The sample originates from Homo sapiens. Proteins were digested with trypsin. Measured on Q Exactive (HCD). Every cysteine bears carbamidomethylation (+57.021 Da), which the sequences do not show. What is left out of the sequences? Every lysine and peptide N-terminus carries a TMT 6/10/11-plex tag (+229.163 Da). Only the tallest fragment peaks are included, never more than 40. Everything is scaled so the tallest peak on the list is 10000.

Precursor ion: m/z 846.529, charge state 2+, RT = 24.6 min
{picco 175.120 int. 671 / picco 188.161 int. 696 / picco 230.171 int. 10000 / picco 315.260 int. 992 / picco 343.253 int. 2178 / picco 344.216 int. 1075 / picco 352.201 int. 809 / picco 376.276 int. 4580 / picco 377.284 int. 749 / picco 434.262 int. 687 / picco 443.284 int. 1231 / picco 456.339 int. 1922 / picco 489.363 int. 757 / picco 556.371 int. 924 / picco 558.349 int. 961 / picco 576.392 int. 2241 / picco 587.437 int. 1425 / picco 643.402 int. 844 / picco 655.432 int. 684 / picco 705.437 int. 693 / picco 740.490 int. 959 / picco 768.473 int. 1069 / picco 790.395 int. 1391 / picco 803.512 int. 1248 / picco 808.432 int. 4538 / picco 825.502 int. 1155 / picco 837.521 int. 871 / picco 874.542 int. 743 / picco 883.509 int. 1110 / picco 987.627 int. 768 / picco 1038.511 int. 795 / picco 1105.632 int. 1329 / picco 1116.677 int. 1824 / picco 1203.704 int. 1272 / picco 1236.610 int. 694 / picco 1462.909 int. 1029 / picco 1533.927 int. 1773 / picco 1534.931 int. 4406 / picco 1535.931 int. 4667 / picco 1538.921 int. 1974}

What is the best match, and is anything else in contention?
KSEALESIK
Est. probability: 99%
Also possible: none found

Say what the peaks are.
y1 +K at 376.276, y2 +I at 489.363, y3 +S at 576.392, y4 +E at 705.437, y8 at 1105.632, b1 +K at 587.437, b3 +SE at 803.512, b4 +A at 874.542, b5 +L at 987.627, b6 +E at 1116.677, b7 +S at 1203.704, y4-H2O²⁺ at 344.216, p-H2O²⁺ at 837.521, intact tag at 230.171

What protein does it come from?
Early endosome antigen 1 (EEA1, Q15075), residues 791 to 799.